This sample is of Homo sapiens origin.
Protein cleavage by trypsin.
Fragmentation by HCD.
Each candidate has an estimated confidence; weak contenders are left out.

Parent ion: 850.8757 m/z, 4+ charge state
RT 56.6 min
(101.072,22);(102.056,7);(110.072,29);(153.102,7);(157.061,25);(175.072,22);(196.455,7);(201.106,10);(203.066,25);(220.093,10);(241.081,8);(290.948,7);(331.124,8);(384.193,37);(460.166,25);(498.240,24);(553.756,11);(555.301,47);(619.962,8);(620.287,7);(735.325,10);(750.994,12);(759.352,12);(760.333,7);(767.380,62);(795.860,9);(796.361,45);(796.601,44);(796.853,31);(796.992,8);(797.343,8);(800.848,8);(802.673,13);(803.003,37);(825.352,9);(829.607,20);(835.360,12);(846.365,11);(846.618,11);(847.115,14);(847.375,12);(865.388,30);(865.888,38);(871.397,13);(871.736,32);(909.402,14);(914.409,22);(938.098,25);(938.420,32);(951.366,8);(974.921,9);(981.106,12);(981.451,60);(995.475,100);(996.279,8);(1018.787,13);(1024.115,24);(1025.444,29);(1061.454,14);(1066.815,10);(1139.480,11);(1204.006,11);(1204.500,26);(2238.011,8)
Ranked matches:
1) SDQEEAEGPRAEEDKPDGQAHEPMPDSHVGR (highly likely)
Molecular formula: C137H210N44O56S; Precursor mass error: +2.3 ppm; Intensity explained: 55%; Bonds covered: 12 of 30; Protein: Rho guanine nucleotide exchange factor 10-like protein (ARHGEF10L, Q9HCE6); Protein positions: 1133-1163; Organism: Homo sapiens; Neutral mass: 3399.474 Da; Order not fixed by the main ion series: S1-D2, G8-D14, P16-D17, G18-E22, P23-M24, P25-D26, S27-R31
Peaks accounted for: {"101.072": "Q immonium", "102.056": "E immonium", "110.072": "H immonium", "175.072": "a2", "203.066": "b2", "331.124": "b3", "384.193": "y7++", "460.166": "b4", "498.240": "y9++", "553.756": "y10-H2O++", "555.301": "y5", "619.962": "y17+++", "759.352": "y14++", "767.380": "y7", "802.673": "b22+++", "803.003": "b22+++ M+1", "846.365": "p-H2O++++", "846.618": "p-NH3++++", "865.388": "y16++", "865.888": "y16++ M+1", "871.397": "y24+++", "871.736": "y24+++ M+1", "914.409": "y25+++", "938.098": "y26+++", "981.106": "y27+++", "995.475": "y9", "1061.454": "b20-H2O++", "1066.815": "y29+++"}